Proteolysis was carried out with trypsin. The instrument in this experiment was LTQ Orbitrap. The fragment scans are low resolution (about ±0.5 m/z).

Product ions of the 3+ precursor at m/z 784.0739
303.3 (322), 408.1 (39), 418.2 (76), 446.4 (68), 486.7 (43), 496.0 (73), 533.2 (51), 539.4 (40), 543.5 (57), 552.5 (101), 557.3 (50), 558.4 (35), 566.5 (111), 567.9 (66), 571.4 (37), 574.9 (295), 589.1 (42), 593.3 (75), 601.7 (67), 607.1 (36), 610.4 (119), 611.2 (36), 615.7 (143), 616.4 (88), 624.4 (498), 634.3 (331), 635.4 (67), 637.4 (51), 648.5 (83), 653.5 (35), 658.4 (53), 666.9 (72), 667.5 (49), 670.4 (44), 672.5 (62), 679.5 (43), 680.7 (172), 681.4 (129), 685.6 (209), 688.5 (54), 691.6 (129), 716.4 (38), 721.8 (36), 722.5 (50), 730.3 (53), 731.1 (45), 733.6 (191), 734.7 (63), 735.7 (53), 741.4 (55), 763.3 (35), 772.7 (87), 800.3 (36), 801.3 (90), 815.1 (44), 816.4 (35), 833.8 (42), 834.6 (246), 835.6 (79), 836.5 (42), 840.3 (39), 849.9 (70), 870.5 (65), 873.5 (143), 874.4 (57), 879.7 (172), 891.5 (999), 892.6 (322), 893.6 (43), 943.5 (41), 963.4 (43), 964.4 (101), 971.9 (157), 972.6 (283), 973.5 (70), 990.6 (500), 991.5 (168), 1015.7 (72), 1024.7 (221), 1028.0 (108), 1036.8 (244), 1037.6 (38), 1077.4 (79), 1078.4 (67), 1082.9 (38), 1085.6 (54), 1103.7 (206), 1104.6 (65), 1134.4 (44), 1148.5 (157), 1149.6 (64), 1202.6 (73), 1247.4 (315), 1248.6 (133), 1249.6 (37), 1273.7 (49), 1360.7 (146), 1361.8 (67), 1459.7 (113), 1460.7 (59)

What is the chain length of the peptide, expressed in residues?
A total of 21 residues.

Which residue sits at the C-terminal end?
Arginine, R.

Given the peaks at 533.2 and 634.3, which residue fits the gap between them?
For a gap of 101.1, the match is threonine (T), with residue mass 101.0.

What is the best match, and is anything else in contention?
FMEGKENQIAVIVGTVTDDKR, probability 0.99

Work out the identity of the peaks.
891.5	y8
990.6	y9
624.4	b11^2
634.3	y5
303.3	y2
892.6	y8+i
1247.4	b11
574.9	b10^2
834.6	y7
1036.8	y19^2
1024.7	b19^2
1103.7	y10
733.6	y6
680.7	b12^2
879.7	y16^2
991.5	y9+i
971.9	y18^2
1148.5	b10
1360.7	b12
873.5	y8-H2O
1248.6	b11+i
691.6	y19^3
1459.7	b13
964.4	b8
552.5	y10^2
616.4	y5-H2O
648.5	y18^3
835.6	y7+i
418.2	y3
593.3	b5
1202.6	y11
635.4	y5+i
1361.8	b12+i
1104.6	y10+i
1149.6	b10+i
734.7	y6+i
1460.7	b13+i
637.4	y12^2
533.2	y4
722.5	b6
1273.7	y12
815.1	y15^2
408.1	b3
816.4	y7-H2O

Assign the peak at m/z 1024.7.
m/z 1024.7 is due to b19^2, that is, the first 19 residues (FMEGKENQIAVIVGTVTDD), charge 2+.

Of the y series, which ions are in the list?
y2, y3, y4, y5, y6, y7, y8, y9, y10, y11, y12, y15, y16, y18 and y19.

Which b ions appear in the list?
b3, b5, b6, b8, b10, b11, b12, b13 and b19.

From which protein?
Os03g0341100 protein (Os03g0341100, A0A8J8Y877), residues 70 to 90.